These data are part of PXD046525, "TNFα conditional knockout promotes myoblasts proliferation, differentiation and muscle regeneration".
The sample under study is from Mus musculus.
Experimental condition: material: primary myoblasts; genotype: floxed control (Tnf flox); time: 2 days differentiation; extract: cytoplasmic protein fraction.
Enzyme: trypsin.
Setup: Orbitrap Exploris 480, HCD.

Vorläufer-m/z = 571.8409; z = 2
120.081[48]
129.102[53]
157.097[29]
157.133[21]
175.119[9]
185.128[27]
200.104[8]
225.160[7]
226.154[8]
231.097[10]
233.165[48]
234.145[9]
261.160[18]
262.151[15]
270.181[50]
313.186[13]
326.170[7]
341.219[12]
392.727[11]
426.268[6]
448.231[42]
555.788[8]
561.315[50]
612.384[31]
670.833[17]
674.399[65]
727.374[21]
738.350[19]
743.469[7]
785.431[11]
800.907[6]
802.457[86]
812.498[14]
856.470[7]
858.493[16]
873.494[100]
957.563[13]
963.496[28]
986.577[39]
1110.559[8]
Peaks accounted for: y1 +R = 175.119, y2 +S = 262.151, y3 +W = 448.231, y4 +I = 561.315, y5 +L = 674.399, y6 +Q = 802.457, y7 +A = 873.494, y8 +L = 986.577, b2 +GV = 157.097, b3 +L = 270.181, b4 +A = 341.219, y6-NH3 = 785.431, y6-H2O++ = 392.727, y7-NH3 = 856.470, a2 = 129.102, internal-LA-CO = 157.133, internal-LA = 185.128, internal-AQ = 200.104, internal-LAQ = 313.186, internal-LAQL = 426.268
Leading candidate: GVLAQLIWSR
ID confidence: almost certain, 99%
Not ruled out: nothing close
Elemental formula: C53H87N15O13; Monoisotopic mass: 1141.6608 Da; Share of listed intensity explained: 66%; Backbone bonds with an ion: 8 of 9; Source protein: Citrate synthase, mitochondrial (Cs, Q9CZU6); Protein's organism: Mus musculus; Cleavage: one end was not made by the enzyme; Residues whose order the peaks leave open: G1-V2